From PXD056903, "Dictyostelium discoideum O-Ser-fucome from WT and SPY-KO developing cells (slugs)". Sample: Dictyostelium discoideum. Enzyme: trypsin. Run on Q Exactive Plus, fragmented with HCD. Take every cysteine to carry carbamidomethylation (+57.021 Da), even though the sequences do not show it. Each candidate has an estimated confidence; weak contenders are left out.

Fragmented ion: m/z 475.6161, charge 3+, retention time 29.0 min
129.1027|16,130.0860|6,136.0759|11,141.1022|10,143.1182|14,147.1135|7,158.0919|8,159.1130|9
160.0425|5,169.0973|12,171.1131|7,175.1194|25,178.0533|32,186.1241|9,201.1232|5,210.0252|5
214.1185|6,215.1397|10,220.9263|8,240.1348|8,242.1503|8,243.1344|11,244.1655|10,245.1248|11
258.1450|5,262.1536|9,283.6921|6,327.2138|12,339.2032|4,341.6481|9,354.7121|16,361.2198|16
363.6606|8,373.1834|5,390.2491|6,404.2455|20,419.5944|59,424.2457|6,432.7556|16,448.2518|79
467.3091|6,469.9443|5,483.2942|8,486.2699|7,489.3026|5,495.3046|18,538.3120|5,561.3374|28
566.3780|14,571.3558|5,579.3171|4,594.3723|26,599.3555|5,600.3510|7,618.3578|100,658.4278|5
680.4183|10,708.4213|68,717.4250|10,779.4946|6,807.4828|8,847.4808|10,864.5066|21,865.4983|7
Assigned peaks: y(1) (175.1194) | y(2) (262.1536) | y(3) (361.2198) | y(4) (448.2518) | y(5) (561.3374) | y(6) (618.3578) | y(7) (717.4250) | b(2) (171.1131) | b(3) (327.2138) | b(5) (495.3046) | b(6) (594.3723) | b(7) (708.4213) | b(7)^2 (354.7121) | b(8) (807.4828) | b(8)^2 (404.2455) | b(9) (864.5066) | b(9)^2 (432.7556) | b(10)^2 (489.3026) | y(1)-NH3 (158.0919) | y(2)-NH3 (245.1248) | y(6)-H2O (600.3510) | b(9)-NH3 (847.4808) | b(9)-NH3^2 (424.2457) | a(2) (143.1182) | a(5) (467.3091) | a(6) (566.3780) | a(7) (680.4183) | a(8) (779.4946) | prec-NH3^3 (469.9443) | internal PA-CO (141.1022) | internal PA (169.0973) | internal VN-CO (186.1241) | internal LS (201.1232) | internal VN (214.1185) | internal GLS-H2O (240.1348) | internal GLS (258.1450)
Top hit: GIRPAVNVGLSVSR 0.99
Modified residues: none | Elemental formula: C61H109N21O18 | Monoisotopic mass: 1423.8259 Da | Intensity explained: 69% | Bonds covered: 11 of 13 | Protein match: ATP synthase subunit alpha, mitochondrial (atp1, Q9XPJ9) | Location: 372-385 | Species: Dictyostelium discoideum | Neutral mass: 1423.826 Da